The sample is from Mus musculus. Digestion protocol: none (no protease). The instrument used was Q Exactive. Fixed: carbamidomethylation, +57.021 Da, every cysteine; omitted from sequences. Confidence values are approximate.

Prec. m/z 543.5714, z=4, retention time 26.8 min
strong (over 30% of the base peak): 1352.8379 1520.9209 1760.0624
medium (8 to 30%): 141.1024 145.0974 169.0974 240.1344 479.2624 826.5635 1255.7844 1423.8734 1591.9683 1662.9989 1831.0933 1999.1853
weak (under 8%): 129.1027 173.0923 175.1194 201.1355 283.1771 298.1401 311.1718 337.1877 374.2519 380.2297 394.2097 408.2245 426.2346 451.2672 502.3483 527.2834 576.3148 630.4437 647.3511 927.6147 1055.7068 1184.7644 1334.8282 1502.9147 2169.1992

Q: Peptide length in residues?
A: It has 22 residues.

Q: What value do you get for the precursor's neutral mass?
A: The neutral mass is 2170.256 Da, from (m/z − 1.00728) × 4.

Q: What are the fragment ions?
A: 141.1024 = internal AP-CO, 145.0974 = a2, 169.0974 = internal AP, 173.0923 = b2, 175.1194 = y1, 240.1344 = internal APA, 298.1401 = internal PAE, 311.1718 = internal APAA, 337.1877 = internal PAAP, 374.2519 = y3, 394.2097 = b5-H2O, 408.2245 = internal PAAPA, 426.2346 = internal PAEK, 479.2624 = internal PAAPAA, 502.3483 = y4, 527.2834 = internal PAEKT, 630.4437 = y5, 826.5635 = y7, 927.6147 = y8, 1055.7068 = y9, 1255.7844 = y11, 1334.8282 = y12-H2O, 1352.8379 = y12, 1423.8734 = y13, 1502.9147 = y14-H2O, 1520.9209 = y14, 1591.9683 = y15, 1662.9989 = y16, 1760.0624 = y17, 1831.0933 = y18, 1999.1853 = y20

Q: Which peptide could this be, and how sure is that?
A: TAPAAPAAPAPAEKTPVKKKAR
Est. probability: 0.99
Other candidates: none in contention

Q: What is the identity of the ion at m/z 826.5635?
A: m/z: 826.5635 | Ion: y7 | Description: the last 7 residues (PVKKKAR), charge 1+

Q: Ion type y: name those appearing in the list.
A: y1, y3, y4, y5, y7, y8, y9, y11, y12, y13, y14, y15, y16, y17, y18 and y20.